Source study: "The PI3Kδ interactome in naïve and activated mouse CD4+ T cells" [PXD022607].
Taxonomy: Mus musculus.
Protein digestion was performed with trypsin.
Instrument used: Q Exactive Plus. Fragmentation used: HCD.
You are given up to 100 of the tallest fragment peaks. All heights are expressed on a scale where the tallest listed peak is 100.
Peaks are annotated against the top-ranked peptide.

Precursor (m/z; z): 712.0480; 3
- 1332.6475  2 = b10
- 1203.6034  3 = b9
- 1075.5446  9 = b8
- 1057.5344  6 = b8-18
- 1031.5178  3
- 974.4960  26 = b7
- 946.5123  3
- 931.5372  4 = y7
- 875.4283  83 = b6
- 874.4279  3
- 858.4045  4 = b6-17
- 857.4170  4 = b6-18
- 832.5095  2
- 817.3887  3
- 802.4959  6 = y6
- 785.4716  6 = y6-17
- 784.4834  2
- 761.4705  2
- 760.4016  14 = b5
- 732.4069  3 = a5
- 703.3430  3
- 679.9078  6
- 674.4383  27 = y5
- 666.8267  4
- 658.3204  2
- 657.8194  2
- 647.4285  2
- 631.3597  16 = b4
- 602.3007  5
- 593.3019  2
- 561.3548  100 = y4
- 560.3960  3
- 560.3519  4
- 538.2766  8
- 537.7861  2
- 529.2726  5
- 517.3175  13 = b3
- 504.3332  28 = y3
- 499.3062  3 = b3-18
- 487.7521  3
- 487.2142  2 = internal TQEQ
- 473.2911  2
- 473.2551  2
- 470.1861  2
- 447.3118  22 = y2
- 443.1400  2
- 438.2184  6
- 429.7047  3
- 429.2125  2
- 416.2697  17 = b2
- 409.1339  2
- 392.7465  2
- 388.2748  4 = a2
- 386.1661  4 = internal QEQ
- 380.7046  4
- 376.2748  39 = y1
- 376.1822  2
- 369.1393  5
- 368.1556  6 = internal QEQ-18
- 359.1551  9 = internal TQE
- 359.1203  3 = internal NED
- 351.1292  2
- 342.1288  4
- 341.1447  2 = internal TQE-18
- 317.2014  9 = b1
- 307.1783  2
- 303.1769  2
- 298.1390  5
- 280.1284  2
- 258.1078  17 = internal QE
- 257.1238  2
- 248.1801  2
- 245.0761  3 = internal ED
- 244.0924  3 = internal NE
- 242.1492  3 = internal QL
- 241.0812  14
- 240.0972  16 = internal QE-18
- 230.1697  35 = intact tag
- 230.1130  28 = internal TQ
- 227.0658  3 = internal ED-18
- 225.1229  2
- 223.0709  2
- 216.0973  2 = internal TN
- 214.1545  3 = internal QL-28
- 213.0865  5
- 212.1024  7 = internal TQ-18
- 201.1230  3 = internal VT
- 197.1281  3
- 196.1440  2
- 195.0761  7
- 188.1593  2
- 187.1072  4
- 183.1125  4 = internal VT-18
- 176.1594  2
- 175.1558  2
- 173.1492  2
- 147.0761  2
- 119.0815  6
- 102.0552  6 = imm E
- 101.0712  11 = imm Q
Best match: [TMT6plex]-SVTNEDVTQEQLGGAK[TMT6plex]
Certainty: 0.99
Modifications: a TMT 6/10/11-plex tag on the N-terminus and a TMT 6/10/11-plex tag on K16 | Formula: C84[13C]8H154N22[15N]2O33 | Calculated monoisotopic mass: 2133.1319 Da | Precursor mass error: -4.6 ppm | Explained intensity: 78% | Cleavages seen: 15 of 15 | Source protein: Propionyl-CoA carboxylase beta chain, mitochondrial (Pccb, Q99MN9) | Position in protein: 235-250 | Taxon: Mus musculus | Residues the ladder does not order: none